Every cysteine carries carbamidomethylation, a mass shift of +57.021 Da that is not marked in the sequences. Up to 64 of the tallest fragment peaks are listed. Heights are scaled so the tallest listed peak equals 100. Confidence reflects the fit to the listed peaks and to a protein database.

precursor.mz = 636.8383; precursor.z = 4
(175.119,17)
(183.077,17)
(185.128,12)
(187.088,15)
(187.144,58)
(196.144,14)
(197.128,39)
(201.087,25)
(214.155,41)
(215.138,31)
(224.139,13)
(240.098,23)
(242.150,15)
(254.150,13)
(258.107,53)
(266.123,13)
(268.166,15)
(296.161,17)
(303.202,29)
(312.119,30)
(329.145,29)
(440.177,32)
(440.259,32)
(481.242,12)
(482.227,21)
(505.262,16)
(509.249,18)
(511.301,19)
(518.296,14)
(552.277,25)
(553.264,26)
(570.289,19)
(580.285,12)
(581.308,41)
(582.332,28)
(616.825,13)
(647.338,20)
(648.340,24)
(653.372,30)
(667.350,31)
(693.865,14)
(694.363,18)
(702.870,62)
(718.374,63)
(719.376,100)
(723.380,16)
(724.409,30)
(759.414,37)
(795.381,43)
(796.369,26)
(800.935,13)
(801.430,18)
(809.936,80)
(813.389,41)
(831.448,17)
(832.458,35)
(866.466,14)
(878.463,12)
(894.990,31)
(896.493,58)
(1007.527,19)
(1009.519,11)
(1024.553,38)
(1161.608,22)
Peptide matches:
  QLAEGAWGITLATAHQTAAAAAHGVK | 99%
Modified residues: none; Elemental formula: C112H178N34O34; Monoisotopic mass: 2543.3245 Da; Error: -0.1 ppm; Explained intensity: 73%; Bond coverage: 18 of 25; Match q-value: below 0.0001; Protein: Enzyme (Rmet_4770, Q1LDZ4); Protein positions: 88-113; Organism: Cupriavidus metallidurans; Stretches of unproven order: Q1-L2, A3-A6, T17-A18, G24-K26
Fragment annotation:
303.202: y3
440.259: y4
511.301: y5
582.332: y6
653.372: y7
724.409: y8
896.493: y10
1024.553: y11
1161.608: y12
581.308: y12(2+)
616.825: y13(2+)
667.350: y14(2+)
702.870: y15(2+)
759.414: y16(2+)
809.936: y17(2+)
866.466: y18(2+)
894.990: y19(2+)
242.150: b2
570.289: b6
813.389: b8
1007.527: y11-17
693.865: y15-18(2+)
694.363: y15-17(2+)
800.935: y17-18(2+)
801.430: y17-17(2+)
224.139: b2-18
296.161: b3-17
481.242: b5-18
482.227: b5-17
552.277: b6-18
553.264: b6-17
795.381: b8-18
796.369: b8-17
1009.519: b10-18
214.155: a2
183.077: internal AE-18
185.128: internal LA
187.144: internal IT-28
197.128: internal IT-18
201.087: internal AE
215.138: internal IT
240.098: internal AEG-18
258.107: internal AEG
266.123: internal HQ
329.145: internal AEGA

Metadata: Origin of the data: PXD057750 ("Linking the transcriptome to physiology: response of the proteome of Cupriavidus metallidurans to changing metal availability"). Taxonomy: Cupriavidus metallidurans CH34. Experimental condition: medium: Tris-buffered mineral salt medium with sodium gluconate. enzyme=trypsin. The instrument in this experiment was Orbitrap Exploris 480; ions were fragmented by HCD.